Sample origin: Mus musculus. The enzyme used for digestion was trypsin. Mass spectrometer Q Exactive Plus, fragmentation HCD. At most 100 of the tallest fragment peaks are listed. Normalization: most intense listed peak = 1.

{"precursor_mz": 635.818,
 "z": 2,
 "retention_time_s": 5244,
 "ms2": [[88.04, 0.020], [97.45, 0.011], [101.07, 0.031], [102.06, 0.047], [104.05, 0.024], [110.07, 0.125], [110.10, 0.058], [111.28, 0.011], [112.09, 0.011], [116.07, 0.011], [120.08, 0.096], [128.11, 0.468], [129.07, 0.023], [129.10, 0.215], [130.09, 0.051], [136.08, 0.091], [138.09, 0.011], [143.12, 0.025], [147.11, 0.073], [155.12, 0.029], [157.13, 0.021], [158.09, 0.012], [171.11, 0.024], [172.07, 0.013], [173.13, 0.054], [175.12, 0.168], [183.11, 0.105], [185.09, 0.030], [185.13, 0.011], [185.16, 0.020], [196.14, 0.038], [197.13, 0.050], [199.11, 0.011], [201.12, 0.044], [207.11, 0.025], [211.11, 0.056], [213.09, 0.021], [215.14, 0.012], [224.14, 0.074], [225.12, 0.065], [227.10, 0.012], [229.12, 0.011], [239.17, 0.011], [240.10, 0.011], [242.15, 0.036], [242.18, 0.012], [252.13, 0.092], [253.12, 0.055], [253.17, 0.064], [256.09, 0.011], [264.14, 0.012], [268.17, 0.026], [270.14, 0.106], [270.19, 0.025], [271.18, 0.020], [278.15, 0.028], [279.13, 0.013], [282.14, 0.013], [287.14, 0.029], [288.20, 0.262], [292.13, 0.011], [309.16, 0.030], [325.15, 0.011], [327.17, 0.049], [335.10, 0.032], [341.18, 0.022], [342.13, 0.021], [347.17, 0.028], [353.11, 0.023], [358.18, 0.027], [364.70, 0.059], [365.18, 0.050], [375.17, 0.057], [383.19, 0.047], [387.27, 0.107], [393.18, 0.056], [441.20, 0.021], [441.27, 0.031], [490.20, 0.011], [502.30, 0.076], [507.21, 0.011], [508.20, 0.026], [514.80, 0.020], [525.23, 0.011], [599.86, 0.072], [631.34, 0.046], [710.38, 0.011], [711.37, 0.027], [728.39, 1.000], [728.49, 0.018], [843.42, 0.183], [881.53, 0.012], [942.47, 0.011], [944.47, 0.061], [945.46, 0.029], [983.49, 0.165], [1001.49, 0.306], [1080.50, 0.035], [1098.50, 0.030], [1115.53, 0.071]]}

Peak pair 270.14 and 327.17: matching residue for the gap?
For a gap of 57.03, the match is glycine (G), with residue mass 57.02.

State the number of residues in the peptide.
11 residues.

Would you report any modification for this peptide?
Yes, it carries acetylation on the N-terminus.

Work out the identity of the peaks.
175.12 y1
288.20 y2
387.27 y3
502.30 y4
631.34 y5
728.39 y6
364.70 y6++
843.42 y7
944.47 y8
1001.49 y9
1115.53 y10
270.14 b2
327.17 b3
158.09 y1-NH3
270.19 y2-H2O
271.18 y2-NH3
710.38 y6-H2O
1098.50 y10-NH3
252.13 b2-H2O
253.12 b2-NH3
309.16 b3-H2O
525.23 b5-H2O
128.11 a1
242.15 a2
172.07 int(NG)
185.09 int(DP-CO)
199.11 int(PE-CO)
213.09 int(DP)
227.10 int(PE)
342.13 int(DPE)
441.20 int(PEDV)
88.04 Imm-D
102.06 Imm-E
112.09 Imm-R-NH3

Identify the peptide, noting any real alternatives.
[Acetyl]-LNGTDPEDVIR, 85%; else something unlisted, 15%